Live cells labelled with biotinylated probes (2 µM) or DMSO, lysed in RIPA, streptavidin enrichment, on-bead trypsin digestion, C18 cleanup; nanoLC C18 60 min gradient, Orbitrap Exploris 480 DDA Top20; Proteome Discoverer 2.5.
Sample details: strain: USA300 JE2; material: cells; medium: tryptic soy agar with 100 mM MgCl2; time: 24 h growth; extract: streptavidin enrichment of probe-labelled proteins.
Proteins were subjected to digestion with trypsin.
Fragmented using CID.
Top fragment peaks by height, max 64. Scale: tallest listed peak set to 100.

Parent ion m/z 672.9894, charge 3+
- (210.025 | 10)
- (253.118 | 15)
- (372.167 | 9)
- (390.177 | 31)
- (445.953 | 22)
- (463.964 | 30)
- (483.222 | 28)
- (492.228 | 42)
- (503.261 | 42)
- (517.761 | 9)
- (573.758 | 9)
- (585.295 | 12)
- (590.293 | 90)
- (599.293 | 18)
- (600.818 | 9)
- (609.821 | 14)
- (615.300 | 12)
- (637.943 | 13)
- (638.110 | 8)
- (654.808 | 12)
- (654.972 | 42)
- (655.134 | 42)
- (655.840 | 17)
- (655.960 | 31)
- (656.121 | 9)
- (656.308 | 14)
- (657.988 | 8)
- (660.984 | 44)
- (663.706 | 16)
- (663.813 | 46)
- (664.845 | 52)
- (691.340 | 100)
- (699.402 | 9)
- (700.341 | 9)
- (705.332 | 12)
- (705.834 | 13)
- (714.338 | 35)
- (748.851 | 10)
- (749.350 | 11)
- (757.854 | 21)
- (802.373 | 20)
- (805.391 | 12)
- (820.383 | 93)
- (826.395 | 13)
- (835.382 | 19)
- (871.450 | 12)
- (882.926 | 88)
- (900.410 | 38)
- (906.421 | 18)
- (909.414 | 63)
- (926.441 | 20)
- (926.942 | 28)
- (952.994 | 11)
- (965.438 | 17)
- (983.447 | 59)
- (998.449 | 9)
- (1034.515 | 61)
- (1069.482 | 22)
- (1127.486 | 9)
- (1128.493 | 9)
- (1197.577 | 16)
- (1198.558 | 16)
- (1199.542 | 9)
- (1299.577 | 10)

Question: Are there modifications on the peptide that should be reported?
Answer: No, none to report.

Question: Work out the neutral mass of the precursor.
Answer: Evaluating 3 × (m/z − 1.00728) gives 2015.946 Da.

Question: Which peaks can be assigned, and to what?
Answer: [(253.118, "y2"), (390.177, "y3"), (503.261, "y4"), (590.293, "y5"), (691.340, "y6"), (820.383, "y7"), (983.447, "y8"), (492.228, "y8 2+"), (573.758, "y9 2+"), (909.414, "y16 2+"), (699.402, "b7"), (871.450, "b9"), (1034.515, "b10"), (517.761, "b10 2+"), (1197.577, "b11"), (599.293, "b11 2+"), (663.813, "b12 2+"), (714.338, "b13 2+"), (757.854, "b14 2+"), (882.926, "b16 2+"), (926.441, "b17 2+"), (372.167, "y3-H2O"), (802.373, "y7-H2O"), (965.438, "y8-H2O"), (483.222, "y8-H2O 2+"), (1128.493, "y9-H2O"), (900.410, "y16-H2O 2+"), (654.808, "b12-H2O 2+"), (705.332, "b13-H2O 2+"), (748.851, "b14-H2O 2+"), (805.391, "b15-H2O 2+"), (615.300, "internal PSTLTD"), (705.834, "b13-H2O 2+ isotope"), (749.350, "b14-H2O 2+ isotope"), (926.942, "b17 2+ isotope")]

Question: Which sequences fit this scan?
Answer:
  AKPSTLTDGYYETSIHSF [99%]